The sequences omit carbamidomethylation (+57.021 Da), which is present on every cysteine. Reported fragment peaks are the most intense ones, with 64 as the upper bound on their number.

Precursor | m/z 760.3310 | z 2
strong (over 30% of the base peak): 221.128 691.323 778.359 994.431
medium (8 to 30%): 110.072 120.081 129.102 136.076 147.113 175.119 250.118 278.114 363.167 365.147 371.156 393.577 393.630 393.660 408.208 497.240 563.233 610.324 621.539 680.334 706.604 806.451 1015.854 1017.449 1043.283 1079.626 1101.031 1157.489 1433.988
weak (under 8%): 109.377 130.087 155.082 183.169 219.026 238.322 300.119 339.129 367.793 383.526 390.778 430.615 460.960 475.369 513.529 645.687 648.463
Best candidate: TFNYSESPGESSSK 90%
Mass error: +0.0 ppm
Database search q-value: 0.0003
Observed mass: 1518.647 Da
Peaks accounted for:
147.113  y1
408.208  y4
691.323  y7
778.359  y8
994.431  y10
1157.489  y11
363.167  b3
129.102  y1-H2O
130.087  y1-NH3
221.128  a2
155.082  internal PG
250.118  internal NY-CO
278.114  internal NY
365.147  internal NYS
371.156  internal ESPG
120.081  immonium F
136.076  immonium Y

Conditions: The origin of the sample is Schistosoma mansoni. Conditions of this sample: material: esophageal fragment; time: adult, 45 days after mouse infection. Peptides were produced with trypsin as the protease.